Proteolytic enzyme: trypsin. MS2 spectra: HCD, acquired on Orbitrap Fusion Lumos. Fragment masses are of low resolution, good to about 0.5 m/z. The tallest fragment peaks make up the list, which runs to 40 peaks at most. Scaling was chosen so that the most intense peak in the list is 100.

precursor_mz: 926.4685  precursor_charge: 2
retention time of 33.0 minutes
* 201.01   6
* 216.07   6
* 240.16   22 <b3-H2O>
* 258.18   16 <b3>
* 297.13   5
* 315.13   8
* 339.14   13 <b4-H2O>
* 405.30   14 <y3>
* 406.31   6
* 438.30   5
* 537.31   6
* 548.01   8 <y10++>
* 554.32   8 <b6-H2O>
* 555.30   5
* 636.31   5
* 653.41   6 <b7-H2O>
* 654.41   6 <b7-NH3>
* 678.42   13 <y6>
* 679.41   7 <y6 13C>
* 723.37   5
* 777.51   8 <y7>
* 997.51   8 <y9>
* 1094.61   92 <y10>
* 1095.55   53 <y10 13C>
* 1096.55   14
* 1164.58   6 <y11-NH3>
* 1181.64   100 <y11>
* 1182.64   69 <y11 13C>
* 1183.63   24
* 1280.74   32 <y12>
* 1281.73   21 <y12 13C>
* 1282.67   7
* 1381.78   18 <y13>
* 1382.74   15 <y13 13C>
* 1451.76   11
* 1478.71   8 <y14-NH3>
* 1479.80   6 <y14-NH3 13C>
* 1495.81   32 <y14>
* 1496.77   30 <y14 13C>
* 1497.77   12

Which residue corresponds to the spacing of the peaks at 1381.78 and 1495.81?
The peaks are 114.03 apart, matching asparagine (N) with residue mass 114.04.

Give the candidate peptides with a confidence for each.
1. GVTVNTVSPGYVGTDMVR - near certain, 99%